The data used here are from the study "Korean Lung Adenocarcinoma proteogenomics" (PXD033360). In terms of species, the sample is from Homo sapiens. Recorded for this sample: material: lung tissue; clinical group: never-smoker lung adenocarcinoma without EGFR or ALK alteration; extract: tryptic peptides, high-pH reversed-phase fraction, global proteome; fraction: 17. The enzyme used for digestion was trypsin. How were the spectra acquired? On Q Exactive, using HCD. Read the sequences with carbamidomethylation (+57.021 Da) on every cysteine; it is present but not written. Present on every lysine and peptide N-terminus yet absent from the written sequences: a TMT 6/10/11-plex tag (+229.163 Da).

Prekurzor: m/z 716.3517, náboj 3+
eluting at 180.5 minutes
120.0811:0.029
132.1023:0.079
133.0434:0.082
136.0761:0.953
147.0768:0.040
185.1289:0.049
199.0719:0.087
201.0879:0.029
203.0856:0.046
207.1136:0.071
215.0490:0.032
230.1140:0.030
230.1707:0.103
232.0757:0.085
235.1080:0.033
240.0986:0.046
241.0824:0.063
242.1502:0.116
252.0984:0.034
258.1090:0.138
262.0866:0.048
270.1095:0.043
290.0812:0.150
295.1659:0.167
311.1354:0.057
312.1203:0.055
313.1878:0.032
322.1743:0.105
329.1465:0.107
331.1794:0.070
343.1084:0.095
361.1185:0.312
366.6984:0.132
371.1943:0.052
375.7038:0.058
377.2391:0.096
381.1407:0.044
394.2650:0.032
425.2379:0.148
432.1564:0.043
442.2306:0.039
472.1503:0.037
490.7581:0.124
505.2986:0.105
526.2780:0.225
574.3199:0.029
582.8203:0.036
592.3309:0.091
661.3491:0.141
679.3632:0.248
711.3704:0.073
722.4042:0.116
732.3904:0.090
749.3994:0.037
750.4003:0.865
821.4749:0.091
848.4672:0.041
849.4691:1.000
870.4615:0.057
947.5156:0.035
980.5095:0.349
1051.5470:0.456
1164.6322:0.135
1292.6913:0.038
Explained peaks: 120.08 imm. F; 132.10 y1; 133.04 imm. C(cam); 136.08 imm. Y; 185.13 internal AL; 201.09 internal EA; 203.09 internal MA; 207.11 internal AY-CO; 230.11 internal QE-CO; 230.17 cleaved tag; 232.08 internal AC; 235.11 internal AY; 240.10 internal QE-H2O; 242.15 internal LQ; 258.11 internal QE; 262.09 internal CE-CO; 290.08 internal CE; 295.17 y2; 311.14 internal QEA-H2O; 313.19 internal ALQ; 329.15 internal QEA; 343.11 internal EAC-H2O; 361.12 internal EAC; 371.19 internal LQE; 377.24 b1; 432.16 internal ACEA; 442.23 internal ALQE; 505.30 b2; 574.32 b3-H2O; 592.33 b3; 661.35 b4-H2O; 679.36 b4; 722.40 a5; 732.39 b5-H2O; 750.40 b5; 821.47 a6; 849.47 b6; 980.51 b7; 1051.55 b8; 1164.63 b9; 1292.69 b10
Match: FQSSAVMALQEACEAYL
Certainty: 99%
Calculated monoisotopic mass: 2146.0278 Da
Share of listed intensity explained: 81%
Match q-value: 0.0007
Protein: Histone H3.1 (H3C1, P68431)
Location: 85-101
Specificity: one end was not made by the enzyme
Residues the ladder does not order: E11-A15